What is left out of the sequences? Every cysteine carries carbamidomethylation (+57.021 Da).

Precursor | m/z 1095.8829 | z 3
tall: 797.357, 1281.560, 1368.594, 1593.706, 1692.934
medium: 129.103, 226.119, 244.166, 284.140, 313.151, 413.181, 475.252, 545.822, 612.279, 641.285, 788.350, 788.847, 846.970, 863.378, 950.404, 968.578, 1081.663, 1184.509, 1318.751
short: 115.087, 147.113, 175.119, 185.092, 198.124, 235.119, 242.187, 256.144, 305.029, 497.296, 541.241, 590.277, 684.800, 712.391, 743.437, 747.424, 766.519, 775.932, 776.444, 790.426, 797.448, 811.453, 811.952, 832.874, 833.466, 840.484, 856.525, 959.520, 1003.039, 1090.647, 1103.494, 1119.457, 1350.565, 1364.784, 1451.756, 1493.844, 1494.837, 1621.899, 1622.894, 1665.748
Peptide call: IKKPSLVSDLPWEGAAPQSPSFSGSEDSGSPK
Estimated confidence: 99%
Chemical formula: C145H225N37O50
Calculated mass: 3284.6201 Da
Error: +2.1 ppm
Cleavages seen: 18 of 31
Source protein: Beta-2-syntrophin (SNTB2, Q13425)
Observed mass: 3284.627 Da
Peak annotations: y1-H2O at 129.103; y1 at 147.113; PS internal at 185.092; PQ-CO internal at 198.124; PQ internal at 226.119; b2 at 242.187; y2 at 244.166; PW-CO internal at 256.144; PW internal at 284.140; PQS internal at 313.151; PWE internal at 413.181; y5 at 475.252; PWEGA internal at 541.241; y6 at 590.277; PWEGAA internal at 612.279; y13^2 at 641.285; y14^2 at 684.800; b13^2 at 747.424; b7 at 766.519; b14^2 at 775.932; y8-H2O at 788.350; y16-NH3^2 at 788.847; y16^2 at 797.357; b15^2 at 811.453; b15^2 13C at 811.952; y17^2 at 832.874; b16^2 at 846.970; y9 at 863.378; y10 at 950.404; b18^2 at 959.520; b9 at 968.578; b19^2 at 1003.039; b10 at 1081.663; y12 at 1184.509; y13 at 1281.560; b12 at 1364.784; y14 at 1368.594; b13 at 1493.844; y16 at 1593.706; b15 at 1621.899; b15 13C at 1622.894; b16 at 1692.934

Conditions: The biological source of the sample is Homo sapiens. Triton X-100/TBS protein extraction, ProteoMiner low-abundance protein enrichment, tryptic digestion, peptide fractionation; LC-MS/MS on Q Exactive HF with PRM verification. Experimental condition: material: kidney tissue; method: LC-MS/MS, Q Exactive HF. Fragmentation | HCD.